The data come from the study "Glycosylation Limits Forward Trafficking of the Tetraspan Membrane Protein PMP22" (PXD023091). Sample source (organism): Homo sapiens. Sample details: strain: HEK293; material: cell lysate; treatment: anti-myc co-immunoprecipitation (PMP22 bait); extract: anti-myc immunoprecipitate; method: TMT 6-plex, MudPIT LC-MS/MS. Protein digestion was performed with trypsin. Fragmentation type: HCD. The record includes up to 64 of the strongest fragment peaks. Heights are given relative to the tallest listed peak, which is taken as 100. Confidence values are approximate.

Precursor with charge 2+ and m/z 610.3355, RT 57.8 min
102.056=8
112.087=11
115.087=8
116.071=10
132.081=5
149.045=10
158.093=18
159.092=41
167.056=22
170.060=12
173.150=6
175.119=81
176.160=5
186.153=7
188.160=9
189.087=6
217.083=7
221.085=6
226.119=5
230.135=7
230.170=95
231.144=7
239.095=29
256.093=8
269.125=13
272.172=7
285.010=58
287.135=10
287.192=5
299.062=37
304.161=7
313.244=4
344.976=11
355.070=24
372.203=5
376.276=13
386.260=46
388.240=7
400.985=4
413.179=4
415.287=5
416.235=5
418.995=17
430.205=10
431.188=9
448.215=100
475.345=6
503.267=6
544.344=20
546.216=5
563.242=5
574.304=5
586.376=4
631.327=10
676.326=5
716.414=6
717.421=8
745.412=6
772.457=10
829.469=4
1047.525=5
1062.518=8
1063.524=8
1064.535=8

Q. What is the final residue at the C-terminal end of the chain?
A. R, arginine.

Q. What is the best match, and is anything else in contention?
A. WK(+229.16)IDGSER
P(correct): 99%

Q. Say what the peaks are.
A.
102.056  Imm-E
112.087  Imm-R-NH3
158.093  y1-NH3+
159.092  Imm-W
175.119  y1+
230.170  cleaved tag
287.135  y2-NH3+
304.161  y2+
430.205  y4-H2O+
431.188  y4-NH3+
448.215  y4+
544.344  b2+
546.216  y5-NH3+
563.242  y5+
586.376  int(K(+229.16)ID)
676.326  y6+
772.457  b4+
829.469  b5+

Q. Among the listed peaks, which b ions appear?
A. b2, b4 and b5.

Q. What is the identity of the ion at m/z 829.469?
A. m/z 829.469 is identified as b5+, representing the first 5 residues (WKIDG), charge 1+.

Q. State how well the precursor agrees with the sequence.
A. m/z calculated: 610.3353. Resulting error: +0.4 ppm.